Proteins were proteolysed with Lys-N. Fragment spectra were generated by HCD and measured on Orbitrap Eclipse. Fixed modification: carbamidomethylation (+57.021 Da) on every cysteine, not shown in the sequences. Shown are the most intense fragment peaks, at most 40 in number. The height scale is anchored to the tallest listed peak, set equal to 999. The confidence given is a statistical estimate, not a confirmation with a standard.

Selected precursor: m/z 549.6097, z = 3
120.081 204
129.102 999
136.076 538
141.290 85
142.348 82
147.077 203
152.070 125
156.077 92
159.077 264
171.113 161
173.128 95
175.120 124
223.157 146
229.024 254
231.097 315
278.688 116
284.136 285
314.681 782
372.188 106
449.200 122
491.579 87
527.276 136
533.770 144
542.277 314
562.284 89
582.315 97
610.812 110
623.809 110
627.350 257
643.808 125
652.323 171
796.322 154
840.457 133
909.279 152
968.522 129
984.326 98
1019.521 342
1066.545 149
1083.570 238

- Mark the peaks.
  231.10 y2 +DP; 627.35 b6; 840.46 b8 +VN; 968.52 b9 +Q; 1083.57 b10 +D; 542.28 b10^2+; 623.81 b11^2+ +Y; 652.32 b12^2+ +G; 1066.55 b10-NH3; 533.77 b10-NH3^2+; 643.81 b12-NH3^2+; 449.20 internal-DYGL; 136.08 imm Y

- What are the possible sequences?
  1. KRAAAEVNQDYGLDP | very strong, 99%

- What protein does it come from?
  Fumarate hydratase, mitochondrial (FH, P07954), residues 100 to 114.

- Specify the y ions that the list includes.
  y2.

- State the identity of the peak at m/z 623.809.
  m/z: 623.809 | Ion: b11^2+ | Description: the first 11 residues (KRAAAEVNQDY), charge 2+